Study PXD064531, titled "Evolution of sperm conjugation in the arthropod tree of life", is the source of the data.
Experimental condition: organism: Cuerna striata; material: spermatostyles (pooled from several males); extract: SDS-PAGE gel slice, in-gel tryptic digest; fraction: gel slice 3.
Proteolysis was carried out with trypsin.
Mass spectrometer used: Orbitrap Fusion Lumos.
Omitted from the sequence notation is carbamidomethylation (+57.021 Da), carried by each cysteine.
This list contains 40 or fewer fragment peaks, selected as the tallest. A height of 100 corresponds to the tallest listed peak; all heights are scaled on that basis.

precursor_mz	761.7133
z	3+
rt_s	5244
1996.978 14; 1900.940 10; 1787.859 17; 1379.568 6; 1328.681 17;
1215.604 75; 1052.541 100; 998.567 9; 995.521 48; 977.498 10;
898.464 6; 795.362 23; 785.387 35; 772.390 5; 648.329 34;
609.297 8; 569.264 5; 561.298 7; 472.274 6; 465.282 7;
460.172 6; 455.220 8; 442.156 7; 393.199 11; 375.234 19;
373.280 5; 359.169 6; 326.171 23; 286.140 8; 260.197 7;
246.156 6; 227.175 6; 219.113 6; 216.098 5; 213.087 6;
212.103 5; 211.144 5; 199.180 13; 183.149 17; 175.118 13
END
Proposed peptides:
  LGDPLDENTLYGPLHSADSIR (prob. 99%)
Modifications: none
Elemental formula: C99H155N27O35
Calculated monoisotopic mass: 2282.1179 Da
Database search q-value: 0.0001
Protein match: aldehyde dehydrogenase (NAD(+)) (g.31467, A0A1B6FKM0)
Protein positions: 81-101
Neutral mass: 2282.118 Da
Peaks accounted for: y1 175.118; y3 375.234; y5 561.298; y6 648.329; y7 785.387; y7++ 393.199; y8 898.464; y9 995.521; y10 1052.541; y11 1215.604; y12 1328.681; y14++ 772.390; y16 1787.859; y17 1900.940; b3 286.140; y9-H2O 977.498; internal PL-CO 183.149; internal PL 211.144; internal DP 213.087; internal NT 216.098; internal DPL 326.171